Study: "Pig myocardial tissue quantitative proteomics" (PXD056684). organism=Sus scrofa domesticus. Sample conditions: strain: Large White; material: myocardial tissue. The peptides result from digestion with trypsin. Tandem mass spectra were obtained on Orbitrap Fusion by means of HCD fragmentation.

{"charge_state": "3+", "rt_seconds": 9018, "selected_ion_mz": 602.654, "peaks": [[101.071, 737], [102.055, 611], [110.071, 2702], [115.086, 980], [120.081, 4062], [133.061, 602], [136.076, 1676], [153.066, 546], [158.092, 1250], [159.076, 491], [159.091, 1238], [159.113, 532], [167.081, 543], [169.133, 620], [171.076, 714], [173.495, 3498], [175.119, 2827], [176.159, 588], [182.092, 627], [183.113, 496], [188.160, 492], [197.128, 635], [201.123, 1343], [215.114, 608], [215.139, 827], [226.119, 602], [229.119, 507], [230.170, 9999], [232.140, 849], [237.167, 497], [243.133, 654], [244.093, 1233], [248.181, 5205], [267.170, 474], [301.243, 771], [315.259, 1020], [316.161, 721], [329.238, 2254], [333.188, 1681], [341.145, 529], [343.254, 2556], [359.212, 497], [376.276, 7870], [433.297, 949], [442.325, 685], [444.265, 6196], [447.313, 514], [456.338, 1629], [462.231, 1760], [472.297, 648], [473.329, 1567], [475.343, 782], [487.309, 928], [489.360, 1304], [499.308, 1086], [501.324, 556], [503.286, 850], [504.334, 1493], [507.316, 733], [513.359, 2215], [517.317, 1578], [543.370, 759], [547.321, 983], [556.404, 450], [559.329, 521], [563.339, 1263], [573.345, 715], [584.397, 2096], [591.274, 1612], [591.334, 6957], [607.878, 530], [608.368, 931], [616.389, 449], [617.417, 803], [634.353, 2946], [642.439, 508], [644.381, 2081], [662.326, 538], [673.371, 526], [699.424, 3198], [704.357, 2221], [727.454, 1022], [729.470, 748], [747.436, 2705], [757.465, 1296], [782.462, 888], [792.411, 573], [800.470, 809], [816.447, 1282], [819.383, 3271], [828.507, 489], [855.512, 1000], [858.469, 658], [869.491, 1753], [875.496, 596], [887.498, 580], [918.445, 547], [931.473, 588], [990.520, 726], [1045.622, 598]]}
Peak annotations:
175.119 y1
232.140 y2
333.188 y3
547.321 y5
634.353 y6
747.436 y7
875.496 y8
990.520 y9
329.238 b1
444.265 b2
591.334 b3
816.447 b5
931.473 b6
158.092 y1-NH3
215.114 y2-NH3
316.161 y3-NH3
858.469 y8-NH3
301.243 a1
563.339 a3
341.145 int. PQD
101.071 Q immonium
120.081 F immonium
230.170 intact tag
Match: [TMT6plex]-VDFPQDQLSTLTGR
How sure: very likely
Also possible: none close
Formula: C76[13C]4H129N20[15N]O26
Calculated mass: 1804.9522 Da
Intensity explained: 36%
Another precursor seems to contribute: [TMT6plex]-ILGADTSVDLEETGR [z=3] - b2 456.338, y4 462.231, b3 513.359, b4 584.397, y5 591.274, b5 699.424, y6 704.357, b6 800.470, y7 819.383, b7 887.498